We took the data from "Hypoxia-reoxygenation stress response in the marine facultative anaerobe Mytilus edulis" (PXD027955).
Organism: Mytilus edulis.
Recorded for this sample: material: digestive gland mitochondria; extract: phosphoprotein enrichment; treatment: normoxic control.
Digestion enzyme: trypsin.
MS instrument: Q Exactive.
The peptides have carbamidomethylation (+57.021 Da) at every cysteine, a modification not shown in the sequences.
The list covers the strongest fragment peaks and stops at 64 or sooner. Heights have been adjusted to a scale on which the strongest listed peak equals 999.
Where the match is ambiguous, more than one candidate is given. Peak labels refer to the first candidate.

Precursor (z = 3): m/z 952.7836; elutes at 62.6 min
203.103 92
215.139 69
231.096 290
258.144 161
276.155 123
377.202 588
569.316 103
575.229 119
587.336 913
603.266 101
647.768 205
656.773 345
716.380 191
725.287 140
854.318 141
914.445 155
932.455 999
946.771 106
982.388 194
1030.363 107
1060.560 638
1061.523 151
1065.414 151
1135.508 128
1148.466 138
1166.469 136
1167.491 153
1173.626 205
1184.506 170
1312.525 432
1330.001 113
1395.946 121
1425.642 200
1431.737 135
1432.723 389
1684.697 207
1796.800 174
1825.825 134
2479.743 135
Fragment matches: 932.455 = y8 | 587.336 = y5 | 1060.560 = y9 | 377.202 = y3 | 1312.525 = b11 | 656.773 = b11^2 | 231.096 = b2 | 647.768 = b11-H2O^2 | 1173.626 = y10 | 1425.642 = b12 | 982.388 = b8 | 716.380 = y6 | 1796.800 = b15 | 258.144 = y2-H2O | 914.445 = y8-H2O | 1065.414 = b9-H2O | 854.318 = b7 | 725.287 = b6 | 1166.469 = b10-H2O | 1431.737 = y12 | 1135.508 = b19^2 | 276.155 = y2 | 946.771 = prec-H2O^3 | 203.103 = a2 | 215.139 = internal IT
Candidate sequences: {"TEENNHEQTTQIEEIKTDEPITEK": "confident"}
Elemental formula: C118H190N32O50
Monoisotopic mass: 2855.3309 Da
Mass error: -0.7 ppm
Cleavages seen: 13 of 23
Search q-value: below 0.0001
Protein match: Uncharacterized protein (MEDL_41114, A0A8S3TCP7)
Position in protein: 34-57
Taxon: Mytilus edulis
Observed mass: 2855.329 Da
Stretches of unproven order: T1-E2, E3-H6, T9-Q11, T17-D18, P20-I21, E23-K24